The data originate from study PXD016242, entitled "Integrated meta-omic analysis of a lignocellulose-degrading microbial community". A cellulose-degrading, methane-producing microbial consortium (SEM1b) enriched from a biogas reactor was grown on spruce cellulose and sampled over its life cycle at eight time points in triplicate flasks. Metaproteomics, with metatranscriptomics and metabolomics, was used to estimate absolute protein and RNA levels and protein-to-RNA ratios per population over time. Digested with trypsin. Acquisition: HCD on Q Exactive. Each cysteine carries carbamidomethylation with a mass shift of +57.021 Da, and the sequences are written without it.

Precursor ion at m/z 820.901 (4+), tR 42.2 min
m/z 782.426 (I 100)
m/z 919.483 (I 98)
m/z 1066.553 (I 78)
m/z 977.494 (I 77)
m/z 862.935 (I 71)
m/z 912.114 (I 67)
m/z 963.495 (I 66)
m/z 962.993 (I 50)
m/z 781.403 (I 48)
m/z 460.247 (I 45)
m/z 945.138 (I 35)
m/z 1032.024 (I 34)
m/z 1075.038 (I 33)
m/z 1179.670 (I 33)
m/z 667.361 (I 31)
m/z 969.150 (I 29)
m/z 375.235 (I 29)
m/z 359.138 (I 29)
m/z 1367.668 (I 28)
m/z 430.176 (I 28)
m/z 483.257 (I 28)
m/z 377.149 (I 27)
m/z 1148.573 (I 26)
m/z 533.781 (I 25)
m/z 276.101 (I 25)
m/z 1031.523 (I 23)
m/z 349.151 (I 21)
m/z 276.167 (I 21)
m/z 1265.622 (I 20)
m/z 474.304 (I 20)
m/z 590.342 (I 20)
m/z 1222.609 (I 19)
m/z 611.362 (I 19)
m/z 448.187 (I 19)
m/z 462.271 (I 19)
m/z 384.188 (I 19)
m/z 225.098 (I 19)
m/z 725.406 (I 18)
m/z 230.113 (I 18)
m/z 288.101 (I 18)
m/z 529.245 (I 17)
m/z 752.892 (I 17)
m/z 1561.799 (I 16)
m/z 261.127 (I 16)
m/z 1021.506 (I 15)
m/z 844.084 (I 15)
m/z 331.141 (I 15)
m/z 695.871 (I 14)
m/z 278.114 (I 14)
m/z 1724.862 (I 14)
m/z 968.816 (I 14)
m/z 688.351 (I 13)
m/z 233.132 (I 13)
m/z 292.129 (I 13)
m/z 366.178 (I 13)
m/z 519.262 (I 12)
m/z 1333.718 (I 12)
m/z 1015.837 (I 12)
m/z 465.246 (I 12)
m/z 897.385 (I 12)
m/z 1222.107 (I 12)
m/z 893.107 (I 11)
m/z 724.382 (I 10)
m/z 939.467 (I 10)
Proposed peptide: AM[Oxidation]GTAVGFSFFSHSIYGGGGPGIFHGNHVVTR (prob. 99%)
Modifications: oxidation on M2; Calculated mass: 3279.5672 Da; Explained intensity: 83%; Backbone bonds with an ion: 26 of 31; Source protein: Methyl-coenzyme M reductase II subunit beta (mrtB, P21111); Protein positions: 352-383; Measured neutral mass: 3279.575 Da; Stretches of unproven order: A1-M2, S14-I15, P21-I23, T31-R32
Fragment matches: 225.098 (SH internal) | 230.113 (GTA internal) | 276.101 (b3) | 276.167 (y2) | 278.114 (YGG internal) | 292.129 (GFS internal) | 349.151 (a4) | 359.138 (b4-H2O) | 375.235 (y3) | 377.149 (b4) | 384.188 (b5-CH4SO) | 430.176 (b5-H2O) | 448.187 (b5) | 460.247 (y8²⁺) | 474.304 (y4) | 483.257 (y14³⁺) | 529.245 (b6-H2O) | 533.781 (y9²⁺) | 611.362 (y5) | 667.361 (y12²⁺) | 695.871 (y13²⁺) | 724.382 (y14²⁺) | 725.406 (y6) | 752.892 (y15²⁺) | 781.403 (y16²⁺) | 782.426 (y7) | 844.084 (y24³⁺) | 862.935 (y17²⁺) | 893.107 (y25³⁺) | 912.114 (y26³⁺) | 919.483 (y8) | 945.138 (y27³⁺) | 962.993 (y19²⁺) | 963.495 (y19²⁺ iso1) | 968.816 (y28³⁺) | 969.150 (y28³⁺ iso1) | 1021.506 (y30³⁺) | 1031.523 (y20²⁺) | 1032.024 (y20²⁺ iso1) | 1066.553 (y9) | 1075.038 (y21²⁺) | 1148.573 (y22²⁺) | 1222.107 (y23²⁺) | 1222.609 (y23²⁺ iso1) | 1265.622 (y24²⁺) | 1333.718 (y12) | 1367.668 (y26²⁺) | 1561.799 (y16) | 1724.862 (y17)